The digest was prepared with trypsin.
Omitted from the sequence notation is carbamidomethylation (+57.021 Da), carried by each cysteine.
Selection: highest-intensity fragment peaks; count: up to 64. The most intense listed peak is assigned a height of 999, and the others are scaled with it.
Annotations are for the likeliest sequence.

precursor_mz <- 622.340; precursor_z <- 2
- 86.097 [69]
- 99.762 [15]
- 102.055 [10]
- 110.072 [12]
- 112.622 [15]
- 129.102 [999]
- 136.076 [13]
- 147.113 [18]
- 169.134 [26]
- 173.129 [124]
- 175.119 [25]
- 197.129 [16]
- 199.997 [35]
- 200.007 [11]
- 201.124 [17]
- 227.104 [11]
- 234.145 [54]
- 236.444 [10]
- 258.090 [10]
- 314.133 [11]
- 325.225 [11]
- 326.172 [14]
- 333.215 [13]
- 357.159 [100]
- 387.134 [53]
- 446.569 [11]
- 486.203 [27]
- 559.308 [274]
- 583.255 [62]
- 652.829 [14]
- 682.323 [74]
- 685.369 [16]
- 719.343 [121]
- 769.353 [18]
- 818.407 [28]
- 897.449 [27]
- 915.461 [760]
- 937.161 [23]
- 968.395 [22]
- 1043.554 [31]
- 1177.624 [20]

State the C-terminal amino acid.
Lysine (K).

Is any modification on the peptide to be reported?
No, none to report.

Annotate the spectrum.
{"147.113": "y1", "234.145": "y2", "333.215": "y3", "559.308": "y5", "719.343": "y6", "818.407": "y7", "915.461": "y8", "1043.554": "y9", "201.124": "b2", "685.369": "b6", "129.102": "y1-H2O", "897.449": "y8-H2O", "173.129": "a2", "169.134": "internal PV-CO", "197.129": "internal PV", "227.104": "internal PE", "258.090": "internal CP", "325.225": "internal KPV", "326.172": "internal PEV", "357.159": "internal PVC", "387.134": "internal CPE", "486.203": "internal VCPE", "583.255": "internal PVCPE", "682.323": "internal PVCPEV", "86.097": "imm L/I", "102.055": "imm E"}

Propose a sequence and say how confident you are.
SLKPVCPEVSK, almost certain

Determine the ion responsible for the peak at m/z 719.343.
The peak at m/z 719.343 comes from y6, that is, the last 6 residues (CPEVSK), charge 1+.

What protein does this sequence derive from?
Phosphoglycerate kinase (PGK, P41759), residues 75 to 85 (other genes whose proteins hold it: 1).

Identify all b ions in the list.
b2 and b6.